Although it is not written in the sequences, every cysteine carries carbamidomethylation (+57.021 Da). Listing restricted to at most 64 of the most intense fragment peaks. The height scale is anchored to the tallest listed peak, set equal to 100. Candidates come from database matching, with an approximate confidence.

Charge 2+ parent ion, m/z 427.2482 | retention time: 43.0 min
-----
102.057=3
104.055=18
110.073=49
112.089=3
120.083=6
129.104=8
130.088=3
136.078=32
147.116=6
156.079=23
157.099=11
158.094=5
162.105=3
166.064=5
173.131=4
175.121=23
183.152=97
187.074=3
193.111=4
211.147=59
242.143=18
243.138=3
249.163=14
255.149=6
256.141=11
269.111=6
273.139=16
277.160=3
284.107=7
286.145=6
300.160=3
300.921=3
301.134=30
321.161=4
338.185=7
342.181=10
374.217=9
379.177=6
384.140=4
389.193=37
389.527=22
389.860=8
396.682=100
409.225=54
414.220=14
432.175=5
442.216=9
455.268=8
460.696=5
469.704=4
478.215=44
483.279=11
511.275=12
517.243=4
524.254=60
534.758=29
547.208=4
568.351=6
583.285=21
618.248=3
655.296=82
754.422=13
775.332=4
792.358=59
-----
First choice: VGELLSVH [highly likely, 90%]
Mods: none
Calculated mass: 852.4705 Da
Intensity explained: 13%
Backbone bonds with an ion: 7 of 7
Measured neutral mass: 852.482 Da
Termini: one end was not made by the enzyme
Labelled peaks:
y1: 156.079
y2: 255.149
y3: 342.181
y4: 455.268
y5: 568.351
y7: 754.422
b2: 157.099
b3: 286.145
a2: 129.104
immonium E: 102.057
immonium H: 110.073

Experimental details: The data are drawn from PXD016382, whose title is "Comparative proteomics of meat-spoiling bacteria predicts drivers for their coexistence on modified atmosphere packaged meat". The sample: material: bacterial cells; medium: meat simulation medium; time: exponential growth phase. Proteolysis was carried out with trypsin. Spectra from Q Exactive HF-X, fragmentation method HCD.